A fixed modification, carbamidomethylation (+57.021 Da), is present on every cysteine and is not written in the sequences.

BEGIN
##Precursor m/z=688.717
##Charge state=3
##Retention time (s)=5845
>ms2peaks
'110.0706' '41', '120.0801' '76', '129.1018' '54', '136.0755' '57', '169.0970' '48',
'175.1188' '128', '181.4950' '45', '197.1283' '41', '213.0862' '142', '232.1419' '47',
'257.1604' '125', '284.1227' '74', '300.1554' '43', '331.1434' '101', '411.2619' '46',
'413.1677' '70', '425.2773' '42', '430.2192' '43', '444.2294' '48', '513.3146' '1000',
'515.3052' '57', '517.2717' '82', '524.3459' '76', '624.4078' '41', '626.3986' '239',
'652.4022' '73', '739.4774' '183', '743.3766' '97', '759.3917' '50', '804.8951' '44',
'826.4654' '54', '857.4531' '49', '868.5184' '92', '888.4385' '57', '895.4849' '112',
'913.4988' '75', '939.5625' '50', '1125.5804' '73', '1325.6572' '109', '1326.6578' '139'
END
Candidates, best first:
* LPTLVGASSSPDAELLPALGR (very high)
Molecular formula: C91H154N24O30; Explained intensity: 76%; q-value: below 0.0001; Protein match: ubiquitinyl hydrolase 1 (TGME49_315860, S8ETM4); Location: 607-627; Order not fixed by the main ion series: L1-L4, G6-A7, P11-D12, P17-L19
Ion assignments: 175.1188 (y1), 232.1419 (y2), 513.3146 (y5), 257.1604 (y5++), 626.3986 (y6), 739.4774 (y7), 868.5184 (y8), 939.5625 (y9), 425.2773 (b4), 524.3459 (b5), 652.4022 (b7), 826.4654 (b9), 913.4988 (b10), 1125.5804 (b12), 1325.6572 (b14), 895.4849 (b10-H2O), 624.4078 (a7), 169.0970 (int. PA), 213.0862 (int. PD), 284.1227 (int. PDA), 411.2619 (int. PTLV), 413.1677 (int. PDAE), 1326.6578 (b14 iso1)

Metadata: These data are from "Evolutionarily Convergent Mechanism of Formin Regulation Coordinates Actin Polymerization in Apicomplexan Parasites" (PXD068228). The sample derives from Toxoplasma gondii ME49. The protease used was trypsin. MS instrument: Orbitrap Eclipse.